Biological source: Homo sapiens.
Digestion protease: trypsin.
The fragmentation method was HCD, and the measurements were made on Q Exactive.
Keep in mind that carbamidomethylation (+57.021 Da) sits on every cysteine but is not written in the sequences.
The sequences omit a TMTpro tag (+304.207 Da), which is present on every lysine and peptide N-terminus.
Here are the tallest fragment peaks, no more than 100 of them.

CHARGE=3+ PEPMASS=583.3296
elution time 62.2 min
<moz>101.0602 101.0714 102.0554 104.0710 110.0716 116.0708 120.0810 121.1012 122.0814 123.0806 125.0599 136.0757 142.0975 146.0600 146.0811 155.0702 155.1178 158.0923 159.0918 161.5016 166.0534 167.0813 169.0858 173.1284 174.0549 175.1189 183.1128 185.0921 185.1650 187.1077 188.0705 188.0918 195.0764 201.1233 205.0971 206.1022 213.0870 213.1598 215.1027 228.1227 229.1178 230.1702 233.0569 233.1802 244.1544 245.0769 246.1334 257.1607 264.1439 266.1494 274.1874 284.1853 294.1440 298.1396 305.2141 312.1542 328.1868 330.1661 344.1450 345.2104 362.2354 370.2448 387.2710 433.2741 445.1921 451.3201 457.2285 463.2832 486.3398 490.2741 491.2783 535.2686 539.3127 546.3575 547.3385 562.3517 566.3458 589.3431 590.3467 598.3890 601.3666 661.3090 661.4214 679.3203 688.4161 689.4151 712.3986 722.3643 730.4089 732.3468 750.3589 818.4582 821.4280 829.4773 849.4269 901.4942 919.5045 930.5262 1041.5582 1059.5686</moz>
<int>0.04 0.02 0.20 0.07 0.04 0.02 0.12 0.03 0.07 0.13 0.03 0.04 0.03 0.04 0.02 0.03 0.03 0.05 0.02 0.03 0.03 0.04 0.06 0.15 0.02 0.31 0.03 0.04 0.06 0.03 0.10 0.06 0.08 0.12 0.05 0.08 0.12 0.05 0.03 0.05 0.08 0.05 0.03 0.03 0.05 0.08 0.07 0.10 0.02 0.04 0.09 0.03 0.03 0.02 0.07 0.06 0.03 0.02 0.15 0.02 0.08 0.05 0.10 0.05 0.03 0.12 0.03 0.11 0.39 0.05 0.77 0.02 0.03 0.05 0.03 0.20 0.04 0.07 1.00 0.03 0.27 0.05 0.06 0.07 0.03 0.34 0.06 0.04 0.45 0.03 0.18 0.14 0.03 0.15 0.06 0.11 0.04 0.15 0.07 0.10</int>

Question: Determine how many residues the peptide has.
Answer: 13 residues in total.

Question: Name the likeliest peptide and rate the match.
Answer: GEVVETVEDVIVR
Confidence: 0.99
Other candidates: none

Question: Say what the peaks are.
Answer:
- immonium E, 102.0554
- y1-NH3, 158.0923
- internal TV-CO, 173.1284
- y1, 175.1189
- internal TV-H2O, 183.1128
- internal VI-CO, 185.1650
- internal DV-CO, 187.1077
- internal TV, 201.1233
- internal VI, 213.1598
- internal DV, 215.1027
- internal EV, 229.1178
- internal ED, 245.0769
- y2-NH3, 257.1607
- y2, 274.1874
- intact tag, 305.2141
- internal VET-H2O, 312.1542
- internal EVV, 328.1868
- internal VET, 330.1661
- internal VED, 344.1450
- b1, 362.2354
- y3-NH3, 370.2448
- y3, 387.2710
- internal TVED, 445.1921
- internal EVVE, 457.2285
- a2, 463.2832
- y4, 486.3398
- b2, 491.2783
- a3, 562.3517
- b3, 590.3467
- y5, 601.3666
- a4, 661.4214
- b4, 689.4151
- y6-H2O, 712.3986
- y6, 730.4089
- b5, 818.4582
- y7, 829.4773
- b6-H2O, 901.4942
- b6, 919.5045
- y8, 930.5262
- y9-H2O, 1041.5582
- y9, 1059.5686

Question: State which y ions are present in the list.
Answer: y1, y2, y3, y4, y5, y6, y7, y8 and y9.

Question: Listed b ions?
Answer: b1, b2, b3, b4, b5 and b6.

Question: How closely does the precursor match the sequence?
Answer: The expected m/z is 583.3302, making the error -1.1 ppm.